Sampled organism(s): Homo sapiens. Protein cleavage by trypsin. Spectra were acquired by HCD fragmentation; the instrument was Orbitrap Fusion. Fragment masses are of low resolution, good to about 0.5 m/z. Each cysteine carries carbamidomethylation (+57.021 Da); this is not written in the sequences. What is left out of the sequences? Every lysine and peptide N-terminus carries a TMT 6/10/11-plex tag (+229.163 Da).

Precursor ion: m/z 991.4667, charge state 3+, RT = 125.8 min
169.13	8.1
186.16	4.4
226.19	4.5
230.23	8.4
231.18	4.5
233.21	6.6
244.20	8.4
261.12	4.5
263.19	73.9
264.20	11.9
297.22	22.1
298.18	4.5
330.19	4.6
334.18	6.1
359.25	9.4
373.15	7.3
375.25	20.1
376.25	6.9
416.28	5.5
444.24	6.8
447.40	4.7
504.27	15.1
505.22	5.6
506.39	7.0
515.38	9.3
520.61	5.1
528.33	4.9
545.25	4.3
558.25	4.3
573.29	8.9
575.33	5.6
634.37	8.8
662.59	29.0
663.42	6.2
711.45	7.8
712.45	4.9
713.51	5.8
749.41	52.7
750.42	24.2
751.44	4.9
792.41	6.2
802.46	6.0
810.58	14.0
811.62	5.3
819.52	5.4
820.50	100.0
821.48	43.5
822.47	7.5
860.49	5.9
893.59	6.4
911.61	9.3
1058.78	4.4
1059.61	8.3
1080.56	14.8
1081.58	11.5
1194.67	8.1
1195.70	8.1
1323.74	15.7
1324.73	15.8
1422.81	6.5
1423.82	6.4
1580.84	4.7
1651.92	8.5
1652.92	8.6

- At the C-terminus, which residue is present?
  F, that is, phenylalanine.

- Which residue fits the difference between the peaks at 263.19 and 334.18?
  The spacing comes out at 70.99. That corresponds to alanine (A), residue mass 71.04.

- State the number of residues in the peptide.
  Residue count: 25.

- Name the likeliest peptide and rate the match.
  EFQDAPYNEVTGAPAQFEGTEQAPF (very high, 98%)

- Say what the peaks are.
  y2 = 263.19, y3 = 334.18, b1 = 359.25, b4^2 = 375.25, y4-18 = 444.24, b2 = 506.39, y5-18 = 573.29, b3 = 634.37, b9^2 = 662.59, y7 or b4 = 749.41, a5 = 792.41, b5-18 = 802.46, b5 = 820.50, b5 isotope = 821.48, y8-18 = 860.49, b7 = 1080.56, b7 isotope = 1081.58, b8 = 1194.67, b9 = 1323.74, b9 isotope = 1324.73, b10 = 1422.81, b10 isotope = 1423.82, b12 = 1580.84, b13 = 1651.92, b13 isotope = 1652.92

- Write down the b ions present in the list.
  b1, b2, b3, b4, b5, b7, b8, b9, b10, b12 and b13.

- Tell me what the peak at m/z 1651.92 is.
  The identity of the m/z 1651.92 peak is b13: the first 13 residues (EFQDAPYNEVTGA), charge 1+.